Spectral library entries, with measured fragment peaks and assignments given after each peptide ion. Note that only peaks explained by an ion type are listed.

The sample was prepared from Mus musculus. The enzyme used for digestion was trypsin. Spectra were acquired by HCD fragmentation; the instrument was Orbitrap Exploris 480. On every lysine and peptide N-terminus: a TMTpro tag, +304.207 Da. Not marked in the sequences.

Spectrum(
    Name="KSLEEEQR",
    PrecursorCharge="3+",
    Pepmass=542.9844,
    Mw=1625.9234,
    mz_values=np.array([158.093, 175.120, 285.167, 286.153, 303.179, 305.216, 369.264, 432.222, 469.323, 533.844, 561.265, 598.366, 662.887, 663.389, 690.308, 803.396, 890.425]),
    intensity_values=np.array([22, 85, 8, 11, 100, 17, 9, 21, 14, 31, 30, 21, 10, 12, 11, 9, 39]),
    ion=["y1-NH3", "y1", "y2-H2O", "y2-NH3", "y2", "intact tag", "b1++", "y3", "b3++", "b4++", "y4", "b5++", "b6++", "b6++ iso1", "y5", "y6", "y7"]
)
Estimated confidence: 99%

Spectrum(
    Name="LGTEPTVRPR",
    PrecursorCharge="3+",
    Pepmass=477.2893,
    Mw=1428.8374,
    mz_values=np.array([157.109, 171.113, 175.120, 199.108, 227.104, 255.147, 272.173, 305.215, 354.712, 363.226, 390.305, 411.248, 418.300, 418.742, 454.279, 475.322, 506.782, 510.317, 527.343, 548.376, 558.360, 576.370, 611.365, 628.391, 677.417, 687.404, 705.414, 708.418, 725.444, 837.460, 854.486, 938.510, 955.534, 995.531, 1012.558]),
    intensity_values=np.array([5, 7, 24, 10, 10, 8, 34, 13, 17, 100, 7, 9, 19, 4, 8, 26, 9, 16, 6, 9, 19, 34, 26, 6, 12, 5, 30, 58, 52, 8, 6, 6, 7, 31, 28]),
    ion=["y1-H2O", "internal PT-CO", "y1", "internal PT", "internal EP", "y2-NH3", "y2", "intact tag", "y6-NH3++", "y6++", "a1", "y3-NH3", "b1", "y7-H2O++", "internal PTVR", "b2", "y9++", "y4-NH3", "y4", "a3", "b3-H2O", "b3", "y5-NH3", "y5", "a4", "b4-H2O", "b4", "y6-NH3", "y6", "y7-NH3", "y7", "y8-NH3", "y8", "y9-NH3", "y9"]
)
Estimated confidence: 99%

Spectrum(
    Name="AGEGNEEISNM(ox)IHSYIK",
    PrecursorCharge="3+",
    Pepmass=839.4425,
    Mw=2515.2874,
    mz_values=np.array([136.076, 202.083, 223.156, 225.099, 244.094, 251.152, 259.094, 262.087, 305.215, 348.258, 349.119, 376.253, 388.163, 433.275, 451.322, 467.280, 476.285, 501.248, 534.324, 562.319, 564.407, 619.340, 727.472, 733.384, 796.493, 814.504, 818.108, 833.434, 834.432, 851.909, 862.428, 886.420, 933.553, 951.564, 963.476, 973.463, 974.448, 991.471, 1064.648, 1076.560, 1104.555, 1147.686, 1173.576, 1191.587, 1261.730, 1277.638, 1287.618, 1305.632, 1348.762, 1388.669, 1412.758, 1452.667, 1501.754, 1565.752]),
    intensity_values=np.array([3, 5, 3, 15, 3, 6, 3, 4, 12, 5, 6, 21, 5, 7, 70, 11, 22, 5, 4, 23, 47, 11, 54, 24, 6, 100, 20, 3, 6, 5, 34, 3, 7, 59, 10, 3, 4, 82, 13, 5, 39, 4, 8, 14, 4, 5, 4, 19, 11, 16, 3, 9, 11, 6]),
    ion=["Imm-Y", "internal SN", "internal IH-CO", "internal HS", "internal NE", "internal IH", "internal EE", "internal NM(ox)", "intact tag", "a1", "internal SNM(ox)", "b1", "internal HSY", "b2", "y1", "y5-H2O++", "y5++", "internal IHSY", "a3", "b3", "y2", "b4", "y3", "b5", "y4-H2O", "y4", "prec-CH4SO+++", "prec-H2O+++", "a6", "b13++", "b6", "b14-H2O++", "y5-H2O", "y5", "a7", "b7-H2O", "b7-NH3", "b7", "y6", "a8", "b8", "y7-CH4SO", "b9-H2O", "b9", "y8-CH4SO", "a10", "b10-H2O", "b10", "y9-CH4SO", "b11-CH4SO", "y9", "b11", "b12-CH4SO", "b12"]
)
Estimated confidence: 99%

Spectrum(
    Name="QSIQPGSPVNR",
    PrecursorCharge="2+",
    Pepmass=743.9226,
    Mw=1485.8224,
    mz_values=np.array([175.120, 272.137, 433.275, 468.259, 485.285, 520.308, 605.397, 633.393, 709.366, 726.393, 735.411, 761.452, 854.453, 967.537, 1002.556, 1054.569]),
    intensity_values=np.array([50, 21, 33, 30, 28, 36, 25, 27, 33, 100, 23, 91, 21, 24, 24, 93]),
    ion=["y1", "y2-NH3", "b1", "y4-NH3", "y4", "b2", "a3", "b3", "y7-NH3", "y7", "prec-NH3++", "b4", "y8", "y9", "b7", "y10"]
)
Estimated confidence: 99%